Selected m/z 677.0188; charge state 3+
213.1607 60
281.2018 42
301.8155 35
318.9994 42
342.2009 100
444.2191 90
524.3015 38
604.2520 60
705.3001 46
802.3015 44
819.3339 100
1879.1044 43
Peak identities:
444.2191,y4
604.2520,y5 +C[+57.0215]
705.3001,y6 +T
819.3339,y7 +N
213.1607,b2 +VL
342.2009,b3 +E
802.3015,y7-17
Likeliest peptide: VLELVSITANK[+42.0106]NTC[+57.0215]PGDR
Conf.: 90%
Mods: acetylation on K11 and carbamidomethylation on C14; Precursor mass error: +1.8 ppm; Matched intensity: 72%; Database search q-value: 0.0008; Species: Homo sapiens; Order taken from the database: V1-L2, L4-K11, P15-R18

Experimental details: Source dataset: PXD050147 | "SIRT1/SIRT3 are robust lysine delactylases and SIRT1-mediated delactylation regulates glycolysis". The specimen is from Homo sapiens. Recorded for this sample: strain: HepG2; material: cells; health: hepatoblastoma; genotype: wild type; extract: lysine acetylation peptide enrichment (pan anti-Kac). For digestion, trypsin was used. Mass spectrometer: Q Exactive HF. Fragmentation method: HCD.